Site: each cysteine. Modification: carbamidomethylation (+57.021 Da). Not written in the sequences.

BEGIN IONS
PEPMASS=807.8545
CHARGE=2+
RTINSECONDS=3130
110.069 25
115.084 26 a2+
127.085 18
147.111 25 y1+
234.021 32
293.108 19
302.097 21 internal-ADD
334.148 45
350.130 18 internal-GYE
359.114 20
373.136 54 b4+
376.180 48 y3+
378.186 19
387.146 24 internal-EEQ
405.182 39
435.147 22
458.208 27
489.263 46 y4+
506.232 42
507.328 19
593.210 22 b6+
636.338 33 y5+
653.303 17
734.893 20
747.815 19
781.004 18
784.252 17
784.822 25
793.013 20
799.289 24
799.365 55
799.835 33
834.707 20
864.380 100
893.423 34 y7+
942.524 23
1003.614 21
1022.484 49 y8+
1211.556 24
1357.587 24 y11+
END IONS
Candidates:
1) AADDGYEEQFLNDK [almost certain, 99%]
Elemental formula: C69H99N17O28
Monoisotopic mass: 1613.6845 Da
Explained intensity: 36%
Bond coverage: 8 of 13
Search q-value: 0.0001
Organism: Haloferax mediterranei

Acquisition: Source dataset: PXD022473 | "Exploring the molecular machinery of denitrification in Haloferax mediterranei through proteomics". Organism: Haloferax mediterranei ATCC 33500. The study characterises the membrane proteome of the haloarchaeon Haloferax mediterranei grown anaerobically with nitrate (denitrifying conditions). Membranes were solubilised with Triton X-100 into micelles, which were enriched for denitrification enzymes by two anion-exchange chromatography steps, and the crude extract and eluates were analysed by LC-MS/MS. Sample conditions: strain: R-4 (ATCC 33500); material: membrane fraction (detergent micelles); genotype: wild type; treatment: anaerobic with 50 mM nitrate (denitrifying); time: 6 days anaerobic incubation; medium: 20% salt water with 0.5% yeast extract; extract: Triton X-100 solubilised membrane proteins; method: reversed-phase peptide LC, positive ESI QTOF, Auto MS/MS. The protein sample was treated with trypsin for digestion. Precursors were fragmented using CID.